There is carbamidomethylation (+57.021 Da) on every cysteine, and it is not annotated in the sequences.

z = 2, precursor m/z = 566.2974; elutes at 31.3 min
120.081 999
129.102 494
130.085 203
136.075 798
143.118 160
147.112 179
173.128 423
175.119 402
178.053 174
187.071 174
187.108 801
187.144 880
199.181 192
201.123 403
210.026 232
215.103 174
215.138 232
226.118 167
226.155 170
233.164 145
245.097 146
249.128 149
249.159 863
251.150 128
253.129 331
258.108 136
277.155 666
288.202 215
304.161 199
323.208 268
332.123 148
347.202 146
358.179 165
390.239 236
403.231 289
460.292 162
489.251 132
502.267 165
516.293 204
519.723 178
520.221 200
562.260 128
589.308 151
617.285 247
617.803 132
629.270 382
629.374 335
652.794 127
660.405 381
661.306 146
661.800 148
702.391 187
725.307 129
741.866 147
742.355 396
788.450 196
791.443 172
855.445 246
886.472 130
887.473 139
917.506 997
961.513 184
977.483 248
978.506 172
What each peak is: y2 +PH (253.129), y5 +TQM(+15.99) (629.270), y6 +L (742.355), y7 +L (855.445), b2 +LY (277.155), b3 +L (390.239), y7-CH4SO (791.443), a2 (249.159), imm(Y) (136.075)
Hits:
1. LYLLTQM(+15.99)PH	probable, 95%
PTMs: oxidation on M7
Calculated mass: 1130.5794 Da
Organism: Homo sapiens
Observed mass: 1130.580 Da
Residues the ladder does not order: L1-Y2, T5-M7, P8-H9

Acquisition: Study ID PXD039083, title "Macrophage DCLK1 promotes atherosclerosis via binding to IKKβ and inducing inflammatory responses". Source organism: Homo sapiens. Conditions of this sample: strain: HEK293T; material: cell lysate immunoprecipitate; genotype: Flag-DCLK1 overexpression; extract: co-immunoprecipitation. Proteins were cut into peptides with trypsin. The instrument was Q Exactive Plus, and the fragmentation method was HCD.